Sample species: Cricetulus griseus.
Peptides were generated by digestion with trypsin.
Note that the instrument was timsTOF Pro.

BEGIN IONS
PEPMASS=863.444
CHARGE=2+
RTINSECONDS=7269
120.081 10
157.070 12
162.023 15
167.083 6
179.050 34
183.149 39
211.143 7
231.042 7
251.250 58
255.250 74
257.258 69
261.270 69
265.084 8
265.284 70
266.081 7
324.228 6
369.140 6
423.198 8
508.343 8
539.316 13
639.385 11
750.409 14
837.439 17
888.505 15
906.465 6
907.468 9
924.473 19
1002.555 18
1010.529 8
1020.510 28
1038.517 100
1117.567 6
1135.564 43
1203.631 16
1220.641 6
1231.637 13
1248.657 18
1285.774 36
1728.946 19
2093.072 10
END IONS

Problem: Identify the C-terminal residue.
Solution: Cysteine, i.e. C.

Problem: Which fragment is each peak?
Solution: F immonium 120.081, y1 179.050, y2 266.081, int PII 324.228, b2 539.316, b4 750.409, b5 837.439, b6-H2O 906.465, b6 924.473, a7 1010.529, b7-H2O 1020.510, b7 1038.517, b8-H2O 1117.567, b8 1135.564, b9-NH3 1231.637, b9 1248.657

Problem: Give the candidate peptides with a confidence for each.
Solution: [+304.2071]-FSPNSSNPIIVSC[+57.0215]
ID confidence: 99%
Alternatives: none